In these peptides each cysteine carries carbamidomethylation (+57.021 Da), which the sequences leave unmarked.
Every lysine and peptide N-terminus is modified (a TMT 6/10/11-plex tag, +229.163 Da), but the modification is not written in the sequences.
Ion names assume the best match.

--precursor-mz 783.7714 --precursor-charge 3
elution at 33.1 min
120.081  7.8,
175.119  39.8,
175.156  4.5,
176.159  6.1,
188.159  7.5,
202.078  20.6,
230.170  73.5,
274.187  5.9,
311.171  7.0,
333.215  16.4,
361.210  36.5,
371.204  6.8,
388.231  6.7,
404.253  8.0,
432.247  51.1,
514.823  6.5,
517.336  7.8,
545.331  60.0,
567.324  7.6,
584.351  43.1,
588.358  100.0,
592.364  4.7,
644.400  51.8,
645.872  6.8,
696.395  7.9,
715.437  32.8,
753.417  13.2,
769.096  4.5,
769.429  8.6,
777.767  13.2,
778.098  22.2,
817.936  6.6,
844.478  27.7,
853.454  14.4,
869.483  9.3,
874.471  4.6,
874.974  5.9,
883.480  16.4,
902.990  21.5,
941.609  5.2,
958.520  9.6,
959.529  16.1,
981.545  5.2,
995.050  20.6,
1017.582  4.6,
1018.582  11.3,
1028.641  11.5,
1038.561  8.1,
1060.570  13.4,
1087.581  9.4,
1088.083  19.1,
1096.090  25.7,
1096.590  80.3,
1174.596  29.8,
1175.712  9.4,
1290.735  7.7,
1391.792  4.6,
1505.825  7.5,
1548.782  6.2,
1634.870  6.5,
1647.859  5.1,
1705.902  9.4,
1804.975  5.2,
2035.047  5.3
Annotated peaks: 120.081 is F immonium | 175.119 is y1+ | 230.170 is tag ion | 274.187 is y2+ | 311.171 is int PVN | 333.215 is a1+ | 361.210 is b1+ | 371.204 is y3-NH3+ | 388.231 is y3+ | 404.253 is a2+ | 432.247 is b2+ | 514.823 is y7++ | 517.336 is a3+ | 545.331 is b3+ | 567.324 is y5-NH3+ | 584.351 is y5+ | 588.358 is y8++ | 592.364 is int FSK | 644.400 is b4+ | 645.872 is y9++ | 696.395 is y10++ | 715.437 is b5+ | 753.417 is y11++ | 777.767 is precursor-H2O+++ | 778.098 is precursor-NH3+++ | 817.936 is y12++ | 844.478 is b6+ | 853.454 is y13++ | 874.471 is b12-H2O++ | 874.974 is b12-NH3++ | 883.480 is b12++ | 902.990 is y14++ | 941.609 is y6+ | 958.520 is b7+ | 959.529 is y15++ | 981.545 is b14++ | 995.050 is y16++ | 1028.641 is y7+ | 1038.561 is b15++ | 1174.596 is b9+ | 1175.712 is y8+ | 1290.735 is y9+ | 1391.792 is y10+ | 1505.825 is y11+ | 1634.870 is y12+ | 1705.902 is y13+ | 1804.975 is y14+
Likeliest peptide: MAIVAENTDFSKPVNVR
Estimated probability: 99%
Modified residues: only the fixed ones
Formula: C98[13C]8H175N25[15N]2O30S
Precursor mass error: -0.2 ppm
Bonds covered: 15 of 16
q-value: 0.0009
Peptide ends: one end was not made by the enzyme
Order taken from the database: P13-V14

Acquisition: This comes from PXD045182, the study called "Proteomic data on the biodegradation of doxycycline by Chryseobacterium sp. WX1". This one is from Chryseobacterium sp. P567. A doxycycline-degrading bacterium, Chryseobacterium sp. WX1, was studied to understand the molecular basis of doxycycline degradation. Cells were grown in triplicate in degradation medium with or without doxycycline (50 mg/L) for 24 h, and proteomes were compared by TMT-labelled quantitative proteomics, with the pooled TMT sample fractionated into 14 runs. Experimental condition: strain: WX1; material: cells; time: 24 h; medium: doxycycline degradation medium. The protease here was trypsin. Instrument used: Orbitrap Exploris 480. Fragmentation used: HCD.